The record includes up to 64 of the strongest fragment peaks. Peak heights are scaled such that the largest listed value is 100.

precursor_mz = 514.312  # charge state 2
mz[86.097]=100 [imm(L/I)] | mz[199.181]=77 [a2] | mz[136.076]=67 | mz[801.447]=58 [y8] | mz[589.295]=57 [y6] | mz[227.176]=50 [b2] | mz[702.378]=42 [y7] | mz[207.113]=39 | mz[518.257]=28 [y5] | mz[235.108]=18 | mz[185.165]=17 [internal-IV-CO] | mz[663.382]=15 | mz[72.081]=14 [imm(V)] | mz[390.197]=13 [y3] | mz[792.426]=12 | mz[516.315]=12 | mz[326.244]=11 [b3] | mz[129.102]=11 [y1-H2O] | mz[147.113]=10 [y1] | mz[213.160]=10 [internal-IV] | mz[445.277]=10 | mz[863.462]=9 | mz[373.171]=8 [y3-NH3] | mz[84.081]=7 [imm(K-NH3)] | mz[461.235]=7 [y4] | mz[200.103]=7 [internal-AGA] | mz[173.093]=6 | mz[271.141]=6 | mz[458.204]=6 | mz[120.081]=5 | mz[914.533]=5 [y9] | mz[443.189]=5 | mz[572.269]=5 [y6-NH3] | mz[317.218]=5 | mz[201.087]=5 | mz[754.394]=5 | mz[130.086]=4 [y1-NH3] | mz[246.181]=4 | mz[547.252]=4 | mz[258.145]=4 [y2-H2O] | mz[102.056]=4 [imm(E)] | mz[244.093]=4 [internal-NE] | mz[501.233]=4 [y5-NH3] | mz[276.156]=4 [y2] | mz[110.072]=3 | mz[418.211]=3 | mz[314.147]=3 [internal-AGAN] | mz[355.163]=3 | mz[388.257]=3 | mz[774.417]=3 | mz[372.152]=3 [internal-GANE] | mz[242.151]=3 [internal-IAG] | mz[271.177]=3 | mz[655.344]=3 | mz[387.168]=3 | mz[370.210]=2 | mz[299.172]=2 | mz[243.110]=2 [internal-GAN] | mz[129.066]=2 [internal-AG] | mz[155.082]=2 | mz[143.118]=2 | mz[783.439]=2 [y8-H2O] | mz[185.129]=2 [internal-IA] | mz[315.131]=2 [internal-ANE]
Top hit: IIVIAGANEK
Estimated confidence: very high, 99%
Mods: none
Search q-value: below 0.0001
Observed mass: 1026.609 Da
Probable co-eluting peptide: YAEFAGAAVK/2 at m/z 513.77, with b2 235.108, y2 246.181, y3 317.218, y4 388.257, y5 445.277, y6 516.315, y7 663.382, y8 792.426, y9 863.462

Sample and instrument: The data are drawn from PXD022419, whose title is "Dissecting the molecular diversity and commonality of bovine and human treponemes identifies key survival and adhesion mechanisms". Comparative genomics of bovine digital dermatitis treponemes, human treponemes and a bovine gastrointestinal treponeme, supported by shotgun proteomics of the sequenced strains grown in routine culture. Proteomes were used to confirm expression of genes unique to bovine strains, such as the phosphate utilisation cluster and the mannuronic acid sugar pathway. Sample details: organism: Treponema phagedenis; material: cell pellet. Proteolytic enzyme: trypsin. Note that the instrument was Q Exactive.